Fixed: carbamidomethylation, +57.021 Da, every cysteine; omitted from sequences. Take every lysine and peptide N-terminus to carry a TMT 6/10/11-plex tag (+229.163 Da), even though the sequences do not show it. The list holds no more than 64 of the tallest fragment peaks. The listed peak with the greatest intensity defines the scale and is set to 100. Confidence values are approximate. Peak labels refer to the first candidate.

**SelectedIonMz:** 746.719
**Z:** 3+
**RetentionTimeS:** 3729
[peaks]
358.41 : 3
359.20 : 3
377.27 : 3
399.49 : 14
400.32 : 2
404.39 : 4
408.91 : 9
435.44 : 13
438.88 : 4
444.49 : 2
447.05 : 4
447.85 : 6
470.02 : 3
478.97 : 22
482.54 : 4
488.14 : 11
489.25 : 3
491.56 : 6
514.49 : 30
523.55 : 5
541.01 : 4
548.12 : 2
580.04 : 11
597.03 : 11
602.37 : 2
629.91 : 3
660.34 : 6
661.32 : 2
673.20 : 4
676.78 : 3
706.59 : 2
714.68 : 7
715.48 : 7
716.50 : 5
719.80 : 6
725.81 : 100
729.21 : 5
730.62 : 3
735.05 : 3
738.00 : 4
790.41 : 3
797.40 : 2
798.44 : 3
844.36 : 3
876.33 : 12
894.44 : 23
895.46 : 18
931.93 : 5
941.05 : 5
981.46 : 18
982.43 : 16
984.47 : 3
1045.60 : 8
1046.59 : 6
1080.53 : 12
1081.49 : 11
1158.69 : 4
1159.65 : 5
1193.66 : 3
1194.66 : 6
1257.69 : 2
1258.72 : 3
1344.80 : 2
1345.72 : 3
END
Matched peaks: y3 = 359.20; b1 = 377.27; y7++ = 399.49; b5++ = 408.91; y4 = 488.14; y4 M+1 = 489.25; b8-H2O++ = 514.49; b9++ = 580.04; y11++ = 597.03; b3 = 602.37; y6 = 660.34; y6 M+1 = 661.32; y7 = 797.40; b5-H2O = 798.44; b15++ or y8-H2O = 876.33; y8 = 894.44; y9 = 981.46; b8 = 1045.60; b8 M+1 = 1046.59; y10 = 1080.53; b9 = 1158.69; y11 = 1193.66; b10 = 1257.69; b11 = 1344.80
Sequence: M(ox)PQLTASAIVSPHGDESPR
Probability: 0.99
Alternative assignments: none
Explained intensity: 39%
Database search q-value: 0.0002
Protein match: TAF6-like RNA polymerase II p300/CBP-associated factor-associated factor 65 kDa subunit 6L (TAF6L, Q9Y6J9)
Position in protein: 485-503
Organism: Homo sapiens
Order taken from the database: P2-Q3, L4-T5, A6-A8, G14-D15, S17-R19

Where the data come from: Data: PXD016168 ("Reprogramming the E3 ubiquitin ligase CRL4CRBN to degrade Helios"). Sample organism: Homo sapiens. The sample: run type: fraction series; strain: Jurkat; material: cells; health: T-cell acute lymphoblastic leukemia cell line; time: 4 hours; tmt channels: vehicle (DMSO) x3, ALV1 1 µM, ALV2 1 µM; fraction: 7. Digestion: trypsin. Recorded with CID fragmentation (instrument: Orbitrap Fusion Lumos). Expect fragment mass errors of up to 0.5 m/z.